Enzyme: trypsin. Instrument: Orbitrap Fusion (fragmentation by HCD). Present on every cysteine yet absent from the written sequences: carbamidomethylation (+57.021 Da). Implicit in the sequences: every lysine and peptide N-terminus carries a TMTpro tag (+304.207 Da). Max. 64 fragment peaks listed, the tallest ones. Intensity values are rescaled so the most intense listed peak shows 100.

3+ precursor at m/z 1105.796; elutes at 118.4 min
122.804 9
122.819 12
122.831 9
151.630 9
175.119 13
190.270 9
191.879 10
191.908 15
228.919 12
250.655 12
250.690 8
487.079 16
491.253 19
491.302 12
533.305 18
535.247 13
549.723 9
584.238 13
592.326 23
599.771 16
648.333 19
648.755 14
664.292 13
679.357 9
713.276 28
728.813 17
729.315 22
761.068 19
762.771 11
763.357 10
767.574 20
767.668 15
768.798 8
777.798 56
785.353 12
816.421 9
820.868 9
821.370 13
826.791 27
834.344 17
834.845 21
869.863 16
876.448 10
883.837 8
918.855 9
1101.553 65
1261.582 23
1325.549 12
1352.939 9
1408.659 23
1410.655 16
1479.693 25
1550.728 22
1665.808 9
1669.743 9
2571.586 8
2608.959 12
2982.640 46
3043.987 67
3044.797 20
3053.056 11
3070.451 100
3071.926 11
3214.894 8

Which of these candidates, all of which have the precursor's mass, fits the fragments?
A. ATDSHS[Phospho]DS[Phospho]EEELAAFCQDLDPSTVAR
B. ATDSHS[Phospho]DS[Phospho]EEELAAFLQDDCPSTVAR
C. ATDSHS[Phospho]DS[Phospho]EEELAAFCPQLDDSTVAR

C; ATDSHS[Phospho]DS[Phospho]EEELAAFCPQLDDSTVAR. Number of matched b and y ions: 13 for A, 12 for B and 16 for C.

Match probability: 99%
Marked peaks: 1101.55: y10; 777.80: b11-H3PO4²⁺; 713.28: b10-H3PO4²⁺; 826.79: b11²⁺; 1479.69: y13; 592.33: b3; 1408.66: y12; 1261.58: y11; 1550.73: y14; 834.85: b12-H3PO4²⁺ M+1; 648.33: y6; 533.31: y5; 834.34: b12-H3PO4²⁺; 869.86: b13-H3PO4²⁺; 648.76: b9-H3PO4²⁺; 175.12: y1; 584.24: b8-H3PO4²⁺; 763.36: y7; 876.45: y8; 816.42: b5; 549.72: b7²⁺; 679.36: b4; 918.86: b13²⁺